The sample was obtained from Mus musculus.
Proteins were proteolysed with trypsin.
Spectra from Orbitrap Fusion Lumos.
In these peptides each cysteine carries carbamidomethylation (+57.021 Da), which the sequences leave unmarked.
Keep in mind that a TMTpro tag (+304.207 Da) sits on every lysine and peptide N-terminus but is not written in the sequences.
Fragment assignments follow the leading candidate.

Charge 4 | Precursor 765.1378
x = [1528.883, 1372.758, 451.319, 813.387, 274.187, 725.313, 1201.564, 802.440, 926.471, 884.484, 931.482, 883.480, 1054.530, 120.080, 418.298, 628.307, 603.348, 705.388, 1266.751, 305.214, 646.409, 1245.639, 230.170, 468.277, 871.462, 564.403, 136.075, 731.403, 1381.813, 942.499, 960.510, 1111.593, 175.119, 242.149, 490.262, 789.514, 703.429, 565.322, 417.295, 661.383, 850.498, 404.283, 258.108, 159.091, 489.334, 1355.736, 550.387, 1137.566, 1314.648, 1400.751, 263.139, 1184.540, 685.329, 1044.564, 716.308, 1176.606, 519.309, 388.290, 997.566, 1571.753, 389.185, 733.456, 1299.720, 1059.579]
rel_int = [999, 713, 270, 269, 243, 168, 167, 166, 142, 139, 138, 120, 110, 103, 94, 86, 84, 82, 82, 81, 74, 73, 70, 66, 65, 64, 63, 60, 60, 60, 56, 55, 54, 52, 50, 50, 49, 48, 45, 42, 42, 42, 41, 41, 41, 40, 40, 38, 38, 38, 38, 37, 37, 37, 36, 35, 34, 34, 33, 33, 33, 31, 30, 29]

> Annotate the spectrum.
{"y1": 175.119, "y2": 274.187, "y4": 490.262, "y5": 603.348, "y6": 731.403, "y7": 802.440, "y8": 931.482, "y9": 1044.564, "y11": 1245.639, "b1": 468.277, "b2": 628.307, "b3": 685.329, "b4": 813.387, "b5": 926.471, "b6": 1054.530, "b7": 1201.564, "b8": 1314.648, "b10": 1571.753, "b7-CH4SO": 1137.566, "b7-NH3": 1184.540, "int LQM[Oxidation]": 389.185, "Y immonium": 136.075, "intact tag": 305.214}

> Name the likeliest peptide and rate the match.
  YCGQLQM[Oxidation]IQEQISNLEAQITDVR (confidence 99%)

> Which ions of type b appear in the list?
b1, b2, b3, b4, b5, b6, b7, b8 and b10.